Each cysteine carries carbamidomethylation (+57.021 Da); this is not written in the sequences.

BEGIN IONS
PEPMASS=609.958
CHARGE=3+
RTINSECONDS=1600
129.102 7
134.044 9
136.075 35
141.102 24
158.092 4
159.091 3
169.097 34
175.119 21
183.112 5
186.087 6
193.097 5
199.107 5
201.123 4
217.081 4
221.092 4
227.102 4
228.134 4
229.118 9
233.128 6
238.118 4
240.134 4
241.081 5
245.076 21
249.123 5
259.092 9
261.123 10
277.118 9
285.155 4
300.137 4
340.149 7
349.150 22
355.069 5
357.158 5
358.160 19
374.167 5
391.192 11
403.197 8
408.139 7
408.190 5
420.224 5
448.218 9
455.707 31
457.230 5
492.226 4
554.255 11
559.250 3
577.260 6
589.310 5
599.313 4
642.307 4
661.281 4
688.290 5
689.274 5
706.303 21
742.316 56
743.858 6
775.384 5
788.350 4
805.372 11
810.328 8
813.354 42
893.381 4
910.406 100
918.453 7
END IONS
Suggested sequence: YGQVEEVLPAMGYSER (almost certain, 99%)
PTMs: none
Theoretical neutral mass: 1826.8509 Da
Intensity explained: 78%
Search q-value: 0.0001
Protein match: CobW/HypB/UreG nucleotide-binding domain-containing protein (COPRO5265_1089, B5Y9F3)
Location: 363-378
Protein's organism: Coprothermobacter proteolyticus
Measured neutral mass: 1826.852 Da
Stretches of unproven order: Y1-G2, M11-G12, S14-E15
Fragment ions:
Imm-Y: 136.075
internal PA-CO: 141.102
y1-NH3: 158.092
internal PA: 169.097
y1: 175.119
internal GQ: 186.087
a2: 193.097
internal VE-CO: 201.123
internal SE: 217.081
b2: 221.092
internal QV: 228.134
internal VE: 229.118
internal EE-H2O: 241.081
internal EE: 259.092
internal GQV: 285.155
internal PAM: 300.137
internal VEE-H2O: 340.149
b3: 349.150
internal PAMG: 357.158
internal VEE: 358.160
y3-NH3: 374.167
y3: 391.192
a4: 420.224
b4: 448.218
y8++: 455.707
internal VEEV: 457.230
y4: 554.255
b5-H2O: 559.250
b5: 577.260
b6-H2O: 688.290
b6-NH3: 689.274
b6: 706.303
y6: 742.316
b7-NH3: 788.350
b7: 805.372
y7: 813.354
y8-NH3: 893.381
y8: 910.406
b8: 918.453

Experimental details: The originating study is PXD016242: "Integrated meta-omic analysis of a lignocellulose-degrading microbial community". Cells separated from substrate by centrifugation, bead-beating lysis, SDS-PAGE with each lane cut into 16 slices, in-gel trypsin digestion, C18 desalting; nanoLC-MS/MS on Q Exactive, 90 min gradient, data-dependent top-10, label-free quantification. Recorded for this sample: organism: SEM1b microbial consortium (Ruminiclostridium thermocellum, Coprothermobacter proteolyticus, Methanothermobacter thermautotrophicus and others); material: cells from culture; medium: spruce cellulose medium; time: 18 h. The protease here was trypsin. The peptide ions were fragmented by HCD; the mass spectrometer was Q Exactive.